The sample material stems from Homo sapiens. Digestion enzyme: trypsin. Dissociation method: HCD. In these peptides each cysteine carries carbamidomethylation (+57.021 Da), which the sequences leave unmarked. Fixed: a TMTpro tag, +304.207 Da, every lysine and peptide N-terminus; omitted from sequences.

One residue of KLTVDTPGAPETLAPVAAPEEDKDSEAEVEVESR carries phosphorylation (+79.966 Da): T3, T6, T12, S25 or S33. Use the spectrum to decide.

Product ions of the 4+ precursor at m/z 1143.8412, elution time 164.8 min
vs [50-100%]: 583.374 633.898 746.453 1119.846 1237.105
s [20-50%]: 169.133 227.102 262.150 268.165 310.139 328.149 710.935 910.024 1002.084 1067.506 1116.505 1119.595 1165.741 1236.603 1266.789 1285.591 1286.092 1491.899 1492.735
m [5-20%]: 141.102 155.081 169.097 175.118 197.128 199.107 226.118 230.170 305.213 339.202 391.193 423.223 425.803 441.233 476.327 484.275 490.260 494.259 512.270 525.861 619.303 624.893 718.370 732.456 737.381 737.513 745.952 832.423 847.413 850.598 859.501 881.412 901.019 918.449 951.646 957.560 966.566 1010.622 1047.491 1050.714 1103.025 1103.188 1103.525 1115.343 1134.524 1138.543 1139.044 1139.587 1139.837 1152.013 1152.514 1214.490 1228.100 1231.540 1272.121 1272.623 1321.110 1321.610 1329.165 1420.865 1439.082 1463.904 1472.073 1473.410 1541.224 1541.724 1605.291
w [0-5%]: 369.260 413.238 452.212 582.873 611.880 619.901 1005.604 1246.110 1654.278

There is a fit between y2 at 262.150, y4 at 490.260 and y6 at 718.370 and S25, and none between y2 at 262.150, y4 at 490.260 and y6 at 718.370 and S33. Putting the modification on S25 matches b12^2 at 910.024, b14^2 at 1002.084 and y20^2 at 1285.591; putting it on T12 does not. Fits S25, not T6: b6^2 at 633.898, b8^2 at 710.935 and b9^2 at 746.453. The modification is assigned to S25: KLTVDTPGAPETLAPVAAPEEDKDS[Phospho]EAEVEVESR.

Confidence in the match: 99%
Identified fragments:
* 141.102 = internal AP-CO
* 155.081 = internal PG
* 169.097 = internal AP
* 169.133 = internal PV-CO
* 175.118 = y1
* 197.128 = internal PV
* 199.107 = internal TP
* 226.118 = internal PGA
* 227.102 = internal PE
* 262.150 = y2
* 268.165 = internal APV
* 305.213 = whole tag
* 310.139 = internal PET-H2O
* 328.149 = internal PET
* 339.202 = internal APVA
* 369.260 = b1^2
* 391.193 = y3
* 425.803 = b2^2
* 441.233 = internal PETL
* 452.212 = internal PGAPE
* 476.327 = b3^2
* 490.260 = y4
* 512.270 = internal PETLA
* 525.861 = b4^2
* 583.374 = b5^2
* 619.303 = y5
* 624.893 = b6-H2O^2
* 633.898 = b6^2
* 710.935 = b8^2
* 718.370 = y6
* 737.513 = b1
* 746.453 = b9^2
* 832.423 = y12-H3PO4^2
* 847.413 = y7
* 850.598 = b2
* 859.501 = b11^2
* 881.412 = y12^2
* 901.019 = b12-H2O^2
* 910.024 = b12^2
* 918.449 = y8
* 951.646 = b3
* 957.560 = b13-H2O^2
* 966.566 = b13^2
* 1002.084 = b14^2
* 1047.491 = y9
* 1050.714 = b4
* 1067.506 = y16-H3PO4^2
* 1103.025 = y17-H3PO4^2
* 1103.525 = y17-H3PO4^2 iso1
* 1138.543 = y18-H3PO4^2
* 1139.044 = y18-H3PO4^2 iso1
* 1139.587 = precursor-NH3^4
* 1139.837 = precursor-NH3^4 iso1
* 1152.013 = y17^2
* 1152.514 = y17^2 iso1
* 1165.741 = b5
* 1214.490 = y10
* 1231.540 = y11-H3PO4
* 1236.603 = y20-H3PO4^2
* 1237.105 = y20-H3PO4^2 iso1
* 1266.789 = b6
* 1272.121 = y21-H3PO4^2
* 1272.623 = y21-H3PO4^2 iso1
* 1285.591 = y20^2
* 1286.092 = y20^2 iso1
* 1321.110 = y21^2
* 1321.610 = y21^2 iso1
* 1420.865 = b8
* 1463.904 = a9
* 1491.899 = b9
* 1541.224 = y25^2
* 1541.724 = y25^2 iso1